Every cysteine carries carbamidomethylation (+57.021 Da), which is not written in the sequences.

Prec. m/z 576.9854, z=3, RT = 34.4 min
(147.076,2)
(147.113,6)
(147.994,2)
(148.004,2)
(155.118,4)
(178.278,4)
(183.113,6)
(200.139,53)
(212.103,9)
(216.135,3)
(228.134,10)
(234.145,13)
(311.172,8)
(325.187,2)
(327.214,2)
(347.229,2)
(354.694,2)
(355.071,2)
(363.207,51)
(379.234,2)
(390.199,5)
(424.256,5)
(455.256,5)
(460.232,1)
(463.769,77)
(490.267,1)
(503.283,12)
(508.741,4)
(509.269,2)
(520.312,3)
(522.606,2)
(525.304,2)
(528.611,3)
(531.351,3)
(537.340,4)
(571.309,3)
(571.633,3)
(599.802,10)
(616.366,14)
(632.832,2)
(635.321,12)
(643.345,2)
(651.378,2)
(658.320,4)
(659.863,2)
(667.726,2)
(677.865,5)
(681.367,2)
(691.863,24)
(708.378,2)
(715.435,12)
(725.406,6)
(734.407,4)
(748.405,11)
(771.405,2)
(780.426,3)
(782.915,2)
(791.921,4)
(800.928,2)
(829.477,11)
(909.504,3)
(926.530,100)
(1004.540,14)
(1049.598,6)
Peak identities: 147.11 y1 +K, 234.15 y2 +S, 347.23 y3 +I, 531.35 y5 +AL, 1004.54 y9, 725.41 b6, 363.21 b6(2+), 599.80 b10(2+), 635.32 b11(2+) +A, 691.86 b12(2+) +L, 748.41 b13(2+) +I, 791.92 b14(2+) +S, 216.14 y2-H2O, 677.87 y12-H2O(2+), 734.41 y13-H2O(2+), 708.38 b6-NH3, 354.69 b6-NH3(2+), 782.92 b14-H2O(2+), 571.31 p-NH3(3+), 658.32 int(PNFDAL)
Top hit: RSLRPDPNFDALISK (90%)
Modified residues: none
Chemical formula: C76H125N23O23
Calculated monoisotopic mass: 1727.9319 Da
Matched intensity: 31%
Stretches of unproven order: R1-D6, P7-D10
Probably mixed in: NLPNVIINEK, charge 2, m/z 577.33; its peaks: 228.13 b2, 325.19 b3, 390.20 y3, 503.28 y4, 616.37 y5, 715.44 y6, 829.48 y7, 926.53 y8

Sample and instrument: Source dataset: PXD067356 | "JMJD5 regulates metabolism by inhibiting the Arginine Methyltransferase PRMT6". Species listed for the study: Homo sapiens and Mus musculus. Sample conditions: genotype: JMJD5 wild type. Enzyme used for proteolysis: trypsin. Acquisition: HCD on Orbitrap Fusion Lumos.